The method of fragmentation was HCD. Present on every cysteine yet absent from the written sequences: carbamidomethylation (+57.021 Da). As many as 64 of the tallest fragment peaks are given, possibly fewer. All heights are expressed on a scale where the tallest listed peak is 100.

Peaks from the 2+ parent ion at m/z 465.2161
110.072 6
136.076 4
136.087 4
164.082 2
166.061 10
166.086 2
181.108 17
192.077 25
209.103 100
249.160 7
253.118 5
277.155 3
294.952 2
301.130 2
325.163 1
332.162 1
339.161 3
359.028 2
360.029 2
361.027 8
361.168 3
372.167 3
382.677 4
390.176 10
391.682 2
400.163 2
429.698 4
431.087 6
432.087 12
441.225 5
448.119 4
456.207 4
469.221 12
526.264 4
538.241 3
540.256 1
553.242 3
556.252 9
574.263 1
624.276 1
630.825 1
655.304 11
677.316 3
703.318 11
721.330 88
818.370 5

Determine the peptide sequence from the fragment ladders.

Taking the precursor at m/z 465.2161 with its charge of 2+, we get a neutral mass of 928.418 Da.

Here is the y series, read from the C-terminus and starting from water plus a proton (19.018):
y1 166.086: +147.068 = F
y2 253.118: +87.032 = S
y3 390.176: +137.058 = H
y4 553.242: +163.066 = Y
y5 624.276: +71.034 = A
y6 721.330: +97.054 = P
Spacing between the final y ion and MH+: 208.09 = a gap, perhaps A + H

b ladder (N-terminus first), start = proton (1.007):
b2 209.103: +208.096 = a gap, perhaps A + H
b 540.256: +331.153 = a gap, left open
b 677.316: +137.060 = H
Step from the final b ion to the whole peptide (MH+ - H2O): 234.10 = a gap, perhaps A + Y, or F + S, or H + P

So far the sequence reads [gap 208.096]PAYHSF, with masses in place of the unread parts.

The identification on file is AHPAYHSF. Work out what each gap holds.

208.096: AH, 208.096 by calculation
Total: 928.419 Da calculated, 928.418 Da from the precursor.

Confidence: high, 99%
Labelled peaks:
  110.072 imm H
  136.076 imm Y
  166.086 y1
  181.108 a2
  209.103 b2
  253.118 y2
  301.130 internal YH
  332.162 internal PAY
  339.161 b6++
  361.168 y6++
  372.167 y3-H2O
  382.677 b7++
  390.176 y3
  429.698 y7++
  456.207 parent-H2O++
  469.221 internal HPAY
  540.256 b5
  553.242 y4
  556.252 internal PAYHS
  624.276 y5
  677.316 b6
  703.318 y6-H2O
  721.330 y6